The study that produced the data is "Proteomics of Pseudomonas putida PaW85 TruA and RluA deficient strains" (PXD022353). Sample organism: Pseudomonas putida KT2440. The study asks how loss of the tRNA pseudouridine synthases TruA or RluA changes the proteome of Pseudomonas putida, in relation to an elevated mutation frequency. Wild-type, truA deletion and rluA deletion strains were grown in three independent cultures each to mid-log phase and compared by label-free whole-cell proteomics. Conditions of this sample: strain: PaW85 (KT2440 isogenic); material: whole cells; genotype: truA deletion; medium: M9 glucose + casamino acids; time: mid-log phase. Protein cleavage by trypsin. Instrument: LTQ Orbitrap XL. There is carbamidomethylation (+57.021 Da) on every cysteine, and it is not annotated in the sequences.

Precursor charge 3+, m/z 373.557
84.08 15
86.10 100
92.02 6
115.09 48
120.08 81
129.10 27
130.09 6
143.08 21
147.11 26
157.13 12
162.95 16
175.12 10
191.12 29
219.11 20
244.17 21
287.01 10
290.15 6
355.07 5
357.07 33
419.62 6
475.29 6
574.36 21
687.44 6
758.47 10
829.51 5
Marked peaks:
Imm-K-NH3 84.08
Imm-L/I 86.10
a2 115.09
Imm-F 120.08
y1-H2O 129.10
y1-NH3 130.09
b2 143.08
y1 147.11
int AF-CO 191.12
int AF 219.11
b3 290.15
y4 475.29
y5 574.36
y6 687.44
y7 758.47
y8 829.51
Candidate: AAFAAIVEKAK
How sure: 0.99
Not ruled out: -
Mods: none
Calculated mass: 1117.6495 Da
Matched intensity: 78%
Cleavages seen: 7 of 10
Source protein: Large ribosomal subunit protein bL20 (rplT, Q88K24)
Species: Pseudomonas putida